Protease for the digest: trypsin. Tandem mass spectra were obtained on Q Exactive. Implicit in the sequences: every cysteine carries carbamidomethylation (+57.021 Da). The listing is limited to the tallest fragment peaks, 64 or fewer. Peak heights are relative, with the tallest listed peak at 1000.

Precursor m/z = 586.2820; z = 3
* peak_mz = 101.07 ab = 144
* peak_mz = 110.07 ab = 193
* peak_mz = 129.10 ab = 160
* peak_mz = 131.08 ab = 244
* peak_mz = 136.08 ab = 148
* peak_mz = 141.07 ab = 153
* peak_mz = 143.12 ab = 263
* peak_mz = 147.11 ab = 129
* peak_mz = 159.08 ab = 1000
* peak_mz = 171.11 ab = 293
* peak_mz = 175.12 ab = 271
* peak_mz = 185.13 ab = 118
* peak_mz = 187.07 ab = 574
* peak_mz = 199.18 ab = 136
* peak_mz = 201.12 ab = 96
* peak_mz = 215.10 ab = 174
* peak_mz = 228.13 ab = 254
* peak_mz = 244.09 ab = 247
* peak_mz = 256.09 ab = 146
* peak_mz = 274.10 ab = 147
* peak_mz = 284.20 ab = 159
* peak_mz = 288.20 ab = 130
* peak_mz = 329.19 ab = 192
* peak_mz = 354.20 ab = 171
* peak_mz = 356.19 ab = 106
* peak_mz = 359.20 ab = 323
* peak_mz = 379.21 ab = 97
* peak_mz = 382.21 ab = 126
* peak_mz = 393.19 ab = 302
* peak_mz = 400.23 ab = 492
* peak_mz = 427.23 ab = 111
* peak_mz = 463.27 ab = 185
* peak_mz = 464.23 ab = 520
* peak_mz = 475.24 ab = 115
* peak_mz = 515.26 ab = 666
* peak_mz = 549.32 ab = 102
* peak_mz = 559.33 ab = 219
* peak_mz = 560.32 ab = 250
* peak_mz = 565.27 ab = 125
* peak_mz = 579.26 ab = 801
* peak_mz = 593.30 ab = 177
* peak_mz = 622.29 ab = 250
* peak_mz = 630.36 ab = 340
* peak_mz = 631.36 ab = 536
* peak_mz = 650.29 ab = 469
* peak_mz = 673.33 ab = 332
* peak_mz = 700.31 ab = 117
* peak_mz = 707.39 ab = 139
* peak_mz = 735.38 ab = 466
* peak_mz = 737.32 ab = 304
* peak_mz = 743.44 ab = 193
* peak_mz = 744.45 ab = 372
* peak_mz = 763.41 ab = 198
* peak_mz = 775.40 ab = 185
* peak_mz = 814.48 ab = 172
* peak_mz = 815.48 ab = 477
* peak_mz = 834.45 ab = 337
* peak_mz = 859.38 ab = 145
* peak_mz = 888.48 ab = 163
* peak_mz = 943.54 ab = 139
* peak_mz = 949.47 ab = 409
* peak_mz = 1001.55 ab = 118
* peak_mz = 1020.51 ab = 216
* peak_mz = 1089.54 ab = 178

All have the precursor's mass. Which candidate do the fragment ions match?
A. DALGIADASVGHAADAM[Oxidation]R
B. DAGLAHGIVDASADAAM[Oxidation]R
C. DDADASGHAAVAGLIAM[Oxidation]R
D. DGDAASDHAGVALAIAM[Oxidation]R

B fits best. The b and y ions that match come to 5 for A, 15 for B, 2 for C and 3 for D.

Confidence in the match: 99%
Peaks accounted for: H immonium 110.07, GL-CO internal 143.12, a2 159.08, GL internal 171.11, y1 175.12, LA internal 185.13, b2 187.07, VD internal 215.10, b3 244.09, DAS-H2O internal 256.09, DAS internal 274.10, y3-CH4SO 329.19, GLAH internal 379.21, y3 393.19, y4-CH4SO 400.23, y4 464.23, b10^2 475.24, y5-CH4SO 515.26, b6 565.27, y5 579.26, b7 622.29, y6 650.29, y7-CH4SO 673.33, a8 707.39, b8 735.38, y7 737.32, b9 834.45, b10 949.47, b11 1020.51, b12-H2O 1089.54